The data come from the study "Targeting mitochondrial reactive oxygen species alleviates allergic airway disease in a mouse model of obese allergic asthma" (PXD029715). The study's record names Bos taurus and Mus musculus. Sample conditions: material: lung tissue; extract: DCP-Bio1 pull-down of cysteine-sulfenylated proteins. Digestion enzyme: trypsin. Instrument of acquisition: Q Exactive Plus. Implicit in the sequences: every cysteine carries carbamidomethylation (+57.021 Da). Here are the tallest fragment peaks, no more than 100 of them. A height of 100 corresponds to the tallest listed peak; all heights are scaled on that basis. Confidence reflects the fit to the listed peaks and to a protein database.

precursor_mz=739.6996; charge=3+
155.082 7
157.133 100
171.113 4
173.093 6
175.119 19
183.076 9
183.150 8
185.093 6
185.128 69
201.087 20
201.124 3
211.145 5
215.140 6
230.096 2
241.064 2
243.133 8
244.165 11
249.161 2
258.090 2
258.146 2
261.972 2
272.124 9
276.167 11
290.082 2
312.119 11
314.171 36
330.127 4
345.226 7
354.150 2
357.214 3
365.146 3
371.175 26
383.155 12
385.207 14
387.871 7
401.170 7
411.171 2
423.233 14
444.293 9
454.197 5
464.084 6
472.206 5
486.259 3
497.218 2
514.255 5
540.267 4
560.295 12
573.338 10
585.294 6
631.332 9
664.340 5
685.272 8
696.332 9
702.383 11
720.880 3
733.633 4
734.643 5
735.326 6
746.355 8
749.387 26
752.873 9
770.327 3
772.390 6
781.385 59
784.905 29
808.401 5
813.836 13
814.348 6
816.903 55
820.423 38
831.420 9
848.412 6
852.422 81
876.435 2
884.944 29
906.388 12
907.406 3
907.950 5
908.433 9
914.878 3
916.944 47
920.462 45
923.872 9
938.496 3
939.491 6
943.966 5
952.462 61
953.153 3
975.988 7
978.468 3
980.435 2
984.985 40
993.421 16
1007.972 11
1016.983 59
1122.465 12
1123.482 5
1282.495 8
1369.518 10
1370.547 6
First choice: ALEAEAAGLREQM(ox)EEEVVAR [99%]
Modified residues: oxidation on M13
Chemical formula: C91H153N27O35S
Explained intensity: 72%
Cleavages seen: 14 of 19
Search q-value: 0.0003
Annotation: 157.133 [a2]; 171.113 [int. GL]; 173.093 [int. EA-CO]; 175.119 [y1]; 183.076 [int. EA-H2O]; 185.128 [b2]; 201.087 [int. EA]; 215.140 [int. LE-CO]; 243.133 [int. LE]; 272.124 [int. AEA]; 312.119 [int. EAE-H2O]; 314.171 [b3]; 330.127 [int. EAE]; 345.226 [y3]; 357.214 [a4]; 385.207 [b4]; 444.293 [y4]; 486.259 [a5]; 514.255 [b5]; 573.338 [y5]; 696.332 [y11 2+]; 702.383 [y6]; 720.880 [y12-CH4SO 2+]; 749.387 [y13-CH4SO 2+]; 752.873 [y12 2+]; 781.385 [y13 2+]; 784.905 [y14-CH4SO 2+]; 816.903 [y14 2+]; 820.423 [y15-CH4SO 2+]; 831.420 [y7]; 852.422 [y15 2+]; 884.944 [y16-CH4SO 2+]; 908.433 [y16-NH3 2+]; 916.944 [y16 2+]; 920.462 [y17-CH4SO 2+]; 952.462 [y17 2+]; 984.985 [y18-CH4SO 2+]; 1007.972 [y18-H2O 2+]; 1016.983 [y18 2+]